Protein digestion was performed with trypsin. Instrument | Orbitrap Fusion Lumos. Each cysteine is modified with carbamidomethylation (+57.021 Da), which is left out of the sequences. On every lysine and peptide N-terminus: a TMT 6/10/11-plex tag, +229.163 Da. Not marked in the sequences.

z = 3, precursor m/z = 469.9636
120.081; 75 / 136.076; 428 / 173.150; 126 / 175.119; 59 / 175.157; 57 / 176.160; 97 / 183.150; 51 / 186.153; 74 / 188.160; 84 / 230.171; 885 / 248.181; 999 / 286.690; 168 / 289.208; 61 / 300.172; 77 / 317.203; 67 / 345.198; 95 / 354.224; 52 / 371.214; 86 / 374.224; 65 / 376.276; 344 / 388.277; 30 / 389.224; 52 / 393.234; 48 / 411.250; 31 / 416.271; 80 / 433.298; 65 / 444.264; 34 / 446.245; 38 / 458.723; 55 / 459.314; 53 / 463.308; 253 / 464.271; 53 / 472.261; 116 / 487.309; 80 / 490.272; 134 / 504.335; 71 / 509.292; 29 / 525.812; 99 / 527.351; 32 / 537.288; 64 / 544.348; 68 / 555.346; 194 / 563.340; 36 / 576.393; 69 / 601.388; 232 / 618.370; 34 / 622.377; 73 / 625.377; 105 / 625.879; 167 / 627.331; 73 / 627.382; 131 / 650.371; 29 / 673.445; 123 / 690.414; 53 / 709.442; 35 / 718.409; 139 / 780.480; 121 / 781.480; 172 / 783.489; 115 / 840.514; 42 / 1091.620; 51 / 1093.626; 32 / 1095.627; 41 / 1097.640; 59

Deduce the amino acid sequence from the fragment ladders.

At charge 3+, a precursor m/z of 469.9636 gives a neutral mass of 1406.869 Da.

For the y series, read from the C-terminus and start from water plus a proton (19.018):
y1 376.276: +357.258 = K(+229.16)
y2 463.308: +87.032 = S
y3 576.393: +113.085 = L/I
y4 673.445: +97.052 = P
What is left from the last y ion to MH+: 734.43 = a gap, not read here

b series (read from the N-terminus; start 1.007, a proton):
b1 317.203: +316.196 = S with the terminal +229.16
b2 416.271: +99.068 = V

Given the precursor mass, the b ion at 416.271 and the y ion at 673.445 break bonds that are 319.17 apart: a gap that may be R + Y (this step gives no order)

Putting the steps together: SV[gap 319.17]PLSK. This is not a full sequence. I and L are not distinguished.

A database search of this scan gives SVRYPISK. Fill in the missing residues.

319.17 = RY (calculated 319.164)
Its calculated mass is 1406.865 Da, and the precursor gives 1406.869.

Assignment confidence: confident
Assignments:
  136.076 immonium Y
  230.171 whole tag
  286.690 b3++
  289.208 a1+
  317.203 b1+
  376.276 y1+
  388.277 a2+
  416.271 b2+
  463.308 y2+
  555.346 b3-NH3+
  576.393 y3+
  673.445 y4+
  718.409 b4-NH3+